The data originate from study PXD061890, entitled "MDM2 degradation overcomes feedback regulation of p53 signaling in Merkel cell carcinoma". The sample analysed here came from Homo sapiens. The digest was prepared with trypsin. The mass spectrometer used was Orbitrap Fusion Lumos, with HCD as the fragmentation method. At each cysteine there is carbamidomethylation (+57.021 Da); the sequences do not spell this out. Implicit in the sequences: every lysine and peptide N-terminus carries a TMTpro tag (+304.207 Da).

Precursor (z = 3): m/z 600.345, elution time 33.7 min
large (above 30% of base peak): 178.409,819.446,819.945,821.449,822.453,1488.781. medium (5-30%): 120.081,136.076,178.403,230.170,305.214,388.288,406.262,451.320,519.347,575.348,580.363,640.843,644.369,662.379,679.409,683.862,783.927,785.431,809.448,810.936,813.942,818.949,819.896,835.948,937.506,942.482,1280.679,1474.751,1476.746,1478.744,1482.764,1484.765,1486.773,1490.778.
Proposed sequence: TLPQLPNEEK and a sodium ion in place of a proton (+21.982 Da), position not fixed by the fragments
Match confidence: toss-up, 40%
Could also be: something else (toss-up, 60%)
Measured neutral mass: 1798.013 Da
Fragment matches:
- 305.214: whole tag
- 406.262: b1
- 451.320: y1
- 519.347: b2
- 580.363: y2
- 640.843: y8^2
- 942.482: y5
- 1280.679: y8